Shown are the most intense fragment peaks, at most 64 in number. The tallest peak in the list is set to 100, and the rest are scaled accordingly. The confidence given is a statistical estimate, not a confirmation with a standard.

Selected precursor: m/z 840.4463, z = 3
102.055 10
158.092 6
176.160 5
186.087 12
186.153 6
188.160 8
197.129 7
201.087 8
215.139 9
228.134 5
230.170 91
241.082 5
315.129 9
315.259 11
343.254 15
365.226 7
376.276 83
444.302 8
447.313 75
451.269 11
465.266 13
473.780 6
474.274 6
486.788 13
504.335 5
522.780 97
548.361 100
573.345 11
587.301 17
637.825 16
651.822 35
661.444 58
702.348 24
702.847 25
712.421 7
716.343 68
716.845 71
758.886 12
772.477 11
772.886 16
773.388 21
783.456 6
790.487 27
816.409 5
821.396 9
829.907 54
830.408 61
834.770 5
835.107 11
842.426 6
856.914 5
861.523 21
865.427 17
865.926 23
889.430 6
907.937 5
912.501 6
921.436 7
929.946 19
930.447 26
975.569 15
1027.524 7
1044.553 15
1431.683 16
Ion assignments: y1 +K[TMT6plex] = 376.276; y2 +A = 447.313; y3 +T = 548.361; y4 +L = 661.444; y5 +E = 790.487; y6 +A = 861.523; y7 +N = 975.569; b1 +[TMT6plex]-L = 343.254; b2 +T = 444.302; b3 +E = 573.345; b4^2 +R = 365.226; b6^2 +AE = 465.266; b7 +D = 1044.553; b7^2 = 522.780; b8^2 +E = 587.301; b9^2 +E = 651.822; b10 +E = 1431.683; b10^2 = 716.343; b11^2 +I = 772.886; b12^2 +N = 829.907; b13^2 +A = 865.427; b14^2 +E = 929.946; y5-18 = 772.477; b4-17 = 712.421; b5-17 = 783.456; b6-17 = 912.501; b7-17 = 1027.524; b12-17^2 = 821.396; b13-17^2 = 856.914; b14-17^2 = 921.436; a1 = 315.259; prec-17^3 = 834.770; internal NA-28 = 158.092; internal NA = 186.087; internal LT-18 = 197.129; internal AE = 201.087; internal LT = 215.139; internal IN = 228.134; internal NAE = 315.129; immonium E = 102.055; whole tag = 230.170; b10^2 iso1 = 716.845; b11^2 iso1 = 773.388; b12^2 iso1 = 830.408; prec-17^3 iso1 = 835.107; b13^2 iso1 = 865.926; b14^2 iso1 = 930.447
Peptide candidates:
1. [TMT6plex]-LTERAEDEEEINAELTAK[TMT6plex], 0.99
Chemical formula: C101[13C]8H181N25[15N]2O40 | Calculated mass: 2518.3168 Da | Explained intensity: 88% | Backbone bonds with an ion: 16 of 17 | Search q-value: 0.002 | From protein: Myosin-4 (Myh4, Q5SX39) | Precursor neutral mass: 2518.317 Da

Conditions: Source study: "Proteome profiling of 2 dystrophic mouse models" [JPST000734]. The biological source of the sample is Mus musculus. Conditions of this sample: strain: C57BL/6 background; material: tibialis anterior muscle; health: mixed: healthy and Duchenne muscular dystrophy models; time: 16 weeks of age; multiplexed genotypes: wild type, mdx, mdx52 (3 mice each); fraction: IEF fraction 23. Proteins were cut into peptides with trypsin. Setup: Q Exactive, HCD.